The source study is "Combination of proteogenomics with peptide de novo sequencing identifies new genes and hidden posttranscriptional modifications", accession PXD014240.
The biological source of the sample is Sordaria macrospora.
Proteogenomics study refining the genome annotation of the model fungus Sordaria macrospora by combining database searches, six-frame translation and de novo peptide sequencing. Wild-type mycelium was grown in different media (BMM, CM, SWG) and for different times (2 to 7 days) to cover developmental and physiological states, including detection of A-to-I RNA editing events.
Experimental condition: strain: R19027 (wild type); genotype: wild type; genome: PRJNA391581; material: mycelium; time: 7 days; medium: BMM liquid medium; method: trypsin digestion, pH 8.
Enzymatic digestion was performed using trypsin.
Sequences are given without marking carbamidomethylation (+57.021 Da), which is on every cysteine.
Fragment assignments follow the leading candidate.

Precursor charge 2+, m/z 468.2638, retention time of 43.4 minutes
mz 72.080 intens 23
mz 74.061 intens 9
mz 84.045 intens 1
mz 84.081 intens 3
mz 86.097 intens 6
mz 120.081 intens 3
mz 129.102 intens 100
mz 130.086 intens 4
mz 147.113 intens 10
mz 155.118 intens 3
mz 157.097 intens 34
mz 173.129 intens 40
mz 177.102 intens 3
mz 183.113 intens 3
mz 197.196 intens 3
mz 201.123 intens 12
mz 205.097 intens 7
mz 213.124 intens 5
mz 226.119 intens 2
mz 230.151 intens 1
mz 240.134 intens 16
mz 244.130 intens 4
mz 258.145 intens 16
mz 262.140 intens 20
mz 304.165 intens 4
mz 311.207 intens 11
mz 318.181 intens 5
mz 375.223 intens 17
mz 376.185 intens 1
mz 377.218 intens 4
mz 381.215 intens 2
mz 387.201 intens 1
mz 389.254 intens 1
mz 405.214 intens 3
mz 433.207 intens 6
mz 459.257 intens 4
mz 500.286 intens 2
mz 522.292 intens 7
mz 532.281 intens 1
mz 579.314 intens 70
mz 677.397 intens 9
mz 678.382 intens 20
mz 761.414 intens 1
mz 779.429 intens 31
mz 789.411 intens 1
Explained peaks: y_1 +K at 147.11, y_2 +D at 262.14, y_3 +L at 375.22, y_4 +F at 522.29, y_5 +G at 579.31, y_6 +V at 678.38, y_7 +T at 779.43, b_2 +GV at 157.10, b_3 +T at 258.15, b_8 at 789.41, y_1-NH3 at 130.09, y_2-H2O at 244.13, y_7-H2O at 761.41, y_7-H2O²⁺ at 381.22, b_3-H2O at 240.13, a_2 at 129.10, a_3 at 230.15, p-H2O²⁺ at 459.26, int(VT-CO) at 173.13, int(GF-CO) at 177.10, int(VT-H2O) at 183.11, int(VT) at 201.12, int(GF) at 205.10, int(VGF) at 304.17, int(GFL) at 318.18, int(FLD) at 376.19, int(TVGF) at 405.21, int(GFLD) at 433.21, imm(V) at 72.08, imm(T) at 74.06, imm(K-NH3) at 84.08, imm(L/I) at 86.10, imm(F) at 120.08
Proposed peptide: GVTVGFLDK
P(correct): 0.99
Could also be: nothing close
Mods: none
Theoretical neutral mass: 934.5124 Da
Cleavages seen: 7 of 8
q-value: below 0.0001
From protein: Uncharacterized protein (SMACR_03939, A0A8S9A350)
Organism: Sordaria macrospora
Stretches of unproven order: G1-V2